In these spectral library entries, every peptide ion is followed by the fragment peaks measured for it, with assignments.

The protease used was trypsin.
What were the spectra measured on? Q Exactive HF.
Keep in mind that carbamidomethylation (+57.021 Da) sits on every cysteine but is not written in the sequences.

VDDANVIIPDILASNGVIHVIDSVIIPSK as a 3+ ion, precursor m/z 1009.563
169.096	3	?
185.092	3	internal-PS
186.087	6	internal-AN
186.123	4	internal-NV-CO
187.071	3	internal-DA
199.180	4	internal-II-CO
213.086	22	internal-PD
213.159	3	internal-VI
214.118	11	internal-NV
215.102	6	b2
216.134	3	y2-H2O
227.174	3	internal-II
234.144	7	y2
285.155	11	internal-ANV
298.176	3	internal-IPS
301.112	11	internal-DAN
302.097	3	internal-DDA
313.185	12	y3-H2O
326.170	26	internal-IPD
327.204	10	?
330.128	23	b3
331.136	3	?
331.196	100	y3
373.174	3	?
400.182	12	internal-DANV
401.163	10	b4
411.258	6	internal-IIPS
416.139	20	internal-DDAN
426.198	3	?
439.252	13	internal-IIPD
444.280	30	y4
470.190	11	?
480.172	3	?
482.295	3	?
487.213	7	a5
498.182	26	b5-NH3
510.287	11	internal-PDILA
515.207	46	b5
552.340	3	?
557.363	7	y5
569.253	14	?
579.239	3	?
583.269	7	?
586.284	7	a6
596.268	5	b6-H2O
597.248	15	b6-NH3
611.266	7	?
614.276	33	b6
628.294	9	?
682.339	8	?
710.337	9	b7-NH3
727.359	11	b7
741.375	6	?
743.460	16	y7
757.392	3	?
764.425	7	?
806.940	6	?
858.487	7	y8
867.456	3	?
877.514	3	?
932.045	3	?
971.573	10	y9
980.544	3	?
988.574	6	?
1070.628	7	y10
1085.619	3	?
1086.108	8	?
1093.609	3	?
1094.119	26	y21 2+
1094.618	51	y21 2+ iso1
1117.606	7	?
1150.651	11	y22 2+
1207.201	6	y23 2+
1207.708	23	y11
1216.666	3	?
1217.676	6	?
1320.792	14	y12
1329.721	7	?
1330.747	5	?
1348.762	3	?
1418.793	9	?
1420.798	3	?
1444.786	9	?
1476.868	8	y14
1477.863	8	y14 iso1
1590.931	3	y15
1612.882	5	?
1630.862	3	?
1677.932	11	y16
1679.964	3	?
1743.967	10	?
1748.984	3	y17
1749.983	9	?
1750.953	3	?
1857.040	19	?
1859.015	9	?
1970.151	3	?
1971.119	5	?
2187.205	6	y21
2188.259	3	?
Confidence in the match: 99%